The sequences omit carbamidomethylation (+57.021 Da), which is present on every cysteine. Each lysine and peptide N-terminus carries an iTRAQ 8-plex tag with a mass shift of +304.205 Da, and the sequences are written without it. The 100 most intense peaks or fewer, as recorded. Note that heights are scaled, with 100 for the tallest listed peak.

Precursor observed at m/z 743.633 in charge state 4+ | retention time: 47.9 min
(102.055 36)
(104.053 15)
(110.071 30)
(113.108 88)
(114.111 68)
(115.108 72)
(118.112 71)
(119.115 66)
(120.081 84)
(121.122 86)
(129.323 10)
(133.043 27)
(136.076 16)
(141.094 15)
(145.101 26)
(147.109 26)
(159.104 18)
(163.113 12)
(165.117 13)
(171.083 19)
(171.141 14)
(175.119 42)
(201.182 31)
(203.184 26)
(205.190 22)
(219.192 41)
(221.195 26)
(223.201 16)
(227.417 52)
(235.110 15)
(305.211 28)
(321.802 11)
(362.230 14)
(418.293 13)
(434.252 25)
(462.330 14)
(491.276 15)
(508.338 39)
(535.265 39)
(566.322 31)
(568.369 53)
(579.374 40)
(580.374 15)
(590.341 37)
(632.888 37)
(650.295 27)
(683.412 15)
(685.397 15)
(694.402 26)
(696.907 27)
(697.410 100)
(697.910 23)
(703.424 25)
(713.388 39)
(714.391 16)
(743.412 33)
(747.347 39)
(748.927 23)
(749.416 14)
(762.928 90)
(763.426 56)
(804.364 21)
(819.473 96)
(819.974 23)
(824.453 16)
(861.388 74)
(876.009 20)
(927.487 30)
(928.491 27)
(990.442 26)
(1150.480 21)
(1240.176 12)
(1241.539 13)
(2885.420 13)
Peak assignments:
y1 +R	175.119
y4 +TCV	535.265
y5 +D	650.295
y6 +P	747.347
y7 +G	804.364
y8 +G	861.388
y9 +E	990.442
y10 +C	1150.480
b1 +E	434.252
b2 +G	491.276
b3 +V	590.341
b4 +L	703.424
b5^2 +K	568.369
b6^2 +E	632.888
b7^2 +E	697.410
b8^2 +M	762.928
b9^2 +L	819.473
b10^2 +L	876.009
imm(E)	102.055
imm(M)	104.053
imm(C(cam))	133.043
intact tag	305.211
tag reporter	113.108
tag reporter	114.111
tag reporter	115.108
tag reporter	118.112
tag reporter	119.115
tag reporter	121.122
b7^2 13C	697.910
b8^2 13C	763.426
b9^2 13C	819.974
Top candidate: EGVLKEEMLLACEGGPDTCVR - secure
PTMs: only the fixed ones | Elemental formula: C111[13C]14H211N33[15N]2O41S3 | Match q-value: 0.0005 | Residues the ladder does not order: T18-V20

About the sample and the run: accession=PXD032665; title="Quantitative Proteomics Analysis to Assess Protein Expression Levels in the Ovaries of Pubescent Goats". Biological source: Capra hircus. Sample conditions: strain: Anhui white goat; material: ovary; itraq mix: prepubertal and pubertal ovaries. Digested with trypsin. The mass spectrometer was Q Exactive HF.